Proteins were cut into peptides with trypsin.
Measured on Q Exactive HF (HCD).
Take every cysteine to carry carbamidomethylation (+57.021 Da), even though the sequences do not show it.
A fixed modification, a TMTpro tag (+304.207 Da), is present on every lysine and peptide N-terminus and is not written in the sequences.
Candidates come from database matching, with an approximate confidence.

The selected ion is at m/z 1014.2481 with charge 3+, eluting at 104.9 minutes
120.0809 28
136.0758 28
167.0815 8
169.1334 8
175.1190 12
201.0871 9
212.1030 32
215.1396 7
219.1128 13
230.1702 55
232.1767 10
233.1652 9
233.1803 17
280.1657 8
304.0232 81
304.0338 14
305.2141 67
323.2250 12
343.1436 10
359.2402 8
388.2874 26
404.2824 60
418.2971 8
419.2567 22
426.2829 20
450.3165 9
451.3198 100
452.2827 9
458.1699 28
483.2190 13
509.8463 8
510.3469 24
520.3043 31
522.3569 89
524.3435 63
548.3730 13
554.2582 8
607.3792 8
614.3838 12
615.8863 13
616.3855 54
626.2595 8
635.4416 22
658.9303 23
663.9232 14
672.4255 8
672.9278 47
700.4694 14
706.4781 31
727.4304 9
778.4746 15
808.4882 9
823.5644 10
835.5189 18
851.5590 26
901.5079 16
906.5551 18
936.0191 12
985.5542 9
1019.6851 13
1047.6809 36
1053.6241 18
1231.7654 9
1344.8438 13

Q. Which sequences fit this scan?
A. NKPVPSLPNMDSVFAEAIAK - 0.99

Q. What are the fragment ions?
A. 451.32 y1; 522.36 y2; 305.21 intact tag; 524.34 b4++; 616.39 b6++; 672.93 b7++; 1047.68 b4; 212.10 PN internal; 706.48 y4; 120.08 imm F; 458.17 PNMD internal; 851.56 b2; 635.44 y3; 419.26 b1; 426.28 b2++; 906.56 y6; 1053.62 y7; 835.52 y5; 901.51 b11++; 778.47 b9++; 663.92 b7-H2O++; 219.11 FA internal; 1344.84 b7; 1019.69 a4; 936.02 b12-H2O++; 823.56 a2; 343.14 PNM internal; 201.09 AE internal; 1231.77 b6; 985.55 b13-H2O++; 607.38 b6-H2O++

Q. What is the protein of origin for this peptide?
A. Peroxisomal bifunctional enzyme (Ehhadh, P07896), residues 199 to 218.

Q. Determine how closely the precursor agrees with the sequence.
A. The calculated value is m/z 1014.2489, and the resulting error is -0.8 ppm.

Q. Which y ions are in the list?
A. y1, y2, y3, y4, y5, y6 and y7.